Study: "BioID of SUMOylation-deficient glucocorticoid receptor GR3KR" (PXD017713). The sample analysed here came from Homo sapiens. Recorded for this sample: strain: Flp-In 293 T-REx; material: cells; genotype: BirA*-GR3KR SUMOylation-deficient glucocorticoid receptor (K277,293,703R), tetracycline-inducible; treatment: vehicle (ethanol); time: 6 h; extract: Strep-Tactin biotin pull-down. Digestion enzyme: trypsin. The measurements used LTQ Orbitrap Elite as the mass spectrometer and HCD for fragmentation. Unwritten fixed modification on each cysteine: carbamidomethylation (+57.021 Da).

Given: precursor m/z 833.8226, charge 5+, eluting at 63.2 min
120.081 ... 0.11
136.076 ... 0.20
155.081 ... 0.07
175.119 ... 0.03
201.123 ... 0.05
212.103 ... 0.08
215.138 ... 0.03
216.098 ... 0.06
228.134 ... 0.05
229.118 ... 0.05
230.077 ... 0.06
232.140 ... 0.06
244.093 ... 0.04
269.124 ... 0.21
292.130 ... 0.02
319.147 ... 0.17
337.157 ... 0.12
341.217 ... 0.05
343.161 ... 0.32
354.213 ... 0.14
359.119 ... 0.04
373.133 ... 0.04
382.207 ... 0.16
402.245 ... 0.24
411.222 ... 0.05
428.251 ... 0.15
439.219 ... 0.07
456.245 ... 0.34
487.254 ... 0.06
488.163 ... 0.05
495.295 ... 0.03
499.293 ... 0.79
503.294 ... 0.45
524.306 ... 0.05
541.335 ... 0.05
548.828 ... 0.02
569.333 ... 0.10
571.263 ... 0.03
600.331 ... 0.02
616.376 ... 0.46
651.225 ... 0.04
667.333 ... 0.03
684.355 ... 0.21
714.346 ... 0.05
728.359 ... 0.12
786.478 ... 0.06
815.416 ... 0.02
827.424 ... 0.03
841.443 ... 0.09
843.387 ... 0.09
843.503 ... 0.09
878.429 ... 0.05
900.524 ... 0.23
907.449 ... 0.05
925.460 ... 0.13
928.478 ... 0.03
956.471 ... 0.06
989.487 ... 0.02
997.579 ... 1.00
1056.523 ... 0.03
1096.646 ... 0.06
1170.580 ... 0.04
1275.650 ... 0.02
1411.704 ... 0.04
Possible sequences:
1) IDNLIDPGSPFLELSQFAGYQLYDNEEVPGGGIITGIGR (0.90)
Formula: C188H286N46O61 | Calculated monoisotopic mass: 4164.0692 Da | Precursor mass error: +1.8 ppm | Explained intensity: 83% | Species: Homo sapiens | Precursor neutral mass: 4164.077 Da
Peaks accounted for:
120.081 ... 0.11 "immonium F"
136.076 ... 0.20 "immonium Y"
155.081 ... 0.07 "int. PG"
175.119 ... 0.03 "y1"
201.123 ... 0.05 "a2"
212.103 ... 0.08 "int. PGG"
215.138 ... 0.03 "int. IT"
216.098 ... 0.06 "int. SQ"
228.134 ... 0.05 "int. NL"
229.118 ... 0.05 "b2"
230.077 ... 0.06 "int. DN"
232.140 ... 0.06 "y2"
244.093 ... 0.04 "int. NE"
269.124 ... 0.21 "int. PGGG"
292.130 ... 0.02 "int. YQ"
319.147 ... 0.17 "n/a"
337.157 ... 0.12 "n/a"
341.217 ... 0.05 "int. NLI"
343.161 ... 0.32 "b3"
354.213 ... 0.14 "n/a"
359.119 ... 0.04 "int. DNE"
373.133 ... 0.04 "int. NEE"
382.207 ... 0.16 "int. PGGGI"
402.245 ... 0.24 "y4"
411.222 ... 0.05 "n/a"
428.251 ... 0.15 "a4"
439.219 ... 0.07 "b4-NH3"
456.245 ... 0.34 "b4"
487.254 ... 0.06 "int. PFLE"
488.163 ... 0.05 "int. DNEE"
495.295 ... 0.03 "int. PGGGII"
499.293 ... 0.79 "y11++"
503.294 ... 0.45 "y5"
524.306 ... 0.05 "n/a"
541.335 ... 0.05 "a5"
548.828 ... 0.02 "y12++"
569.333 ... 0.10 "b5"
571.263 ... 0.03 "n/a"
600.331 ... 0.02 "n/a"
616.376 ... 0.46 "y6"
651.225 ... 0.04 "n/a"
667.333 ... 0.03 "b6-NH3"
684.355 ... 0.21 "b6"
714.346 ... 0.05 "n/a"
728.359 ... 0.12 "n/a"
786.478 ... 0.06 "y8"
815.416 ... 0.02 "n/a"
827.424 ... 0.03 "n/a"
841.443 ... 0.09 "n/a"
843.387 ... 0.09 "n/a"
843.503 ... 0.09 "y9"
878.429 ... 0.05 "n/a"
900.524 ... 0.23 "y10"
907.449 ... 0.05 "b9-H2O"
925.460 ... 0.13 "b9"
928.478 ... 0.03 "n/a"
956.471 ... 0.06 "n/a"
989.487 ... 0.02 "n/a"
997.579 ... 1.00 "y11"
1056.523 ... 0.03 "n/a"
1096.646 ... 0.06 "y12"
1170.580 ... 0.04 "n/a"
1275.650 ... 0.02 "n/a"
1411.704 ... 0.04 "b13"